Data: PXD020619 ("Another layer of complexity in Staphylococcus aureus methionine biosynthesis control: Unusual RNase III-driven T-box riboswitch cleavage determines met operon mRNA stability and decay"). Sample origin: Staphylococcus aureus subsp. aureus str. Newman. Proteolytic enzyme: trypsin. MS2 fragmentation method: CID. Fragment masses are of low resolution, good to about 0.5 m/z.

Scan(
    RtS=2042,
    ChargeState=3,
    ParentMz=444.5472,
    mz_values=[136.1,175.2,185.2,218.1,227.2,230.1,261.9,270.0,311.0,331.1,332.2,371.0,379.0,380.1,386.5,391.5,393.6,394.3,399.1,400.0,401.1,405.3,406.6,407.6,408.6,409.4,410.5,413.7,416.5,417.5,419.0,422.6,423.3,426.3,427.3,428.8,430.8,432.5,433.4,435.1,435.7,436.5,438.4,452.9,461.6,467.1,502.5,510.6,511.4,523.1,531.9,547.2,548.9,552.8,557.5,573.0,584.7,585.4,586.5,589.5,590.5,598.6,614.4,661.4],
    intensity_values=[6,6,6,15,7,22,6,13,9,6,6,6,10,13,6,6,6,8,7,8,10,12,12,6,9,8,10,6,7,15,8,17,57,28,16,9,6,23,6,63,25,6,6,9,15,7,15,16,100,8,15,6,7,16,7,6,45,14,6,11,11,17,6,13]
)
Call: YM(ox)VIR(+10)EDEDK(+8) (confidence 0.99)
Share of listed intensity explained: 25%
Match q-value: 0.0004
From protein: Small ribosomal subunit protein bS6 (rpsF, A6QE47)
Protein positions: 89-98
Identified fragments:
ion	m/z
y2	270.0
b2	311.0
y3	399.1
y6++	405.3
y7++	461.6
y8++	511.4
b8++	531.9
y9++	584.7
b9++	589.5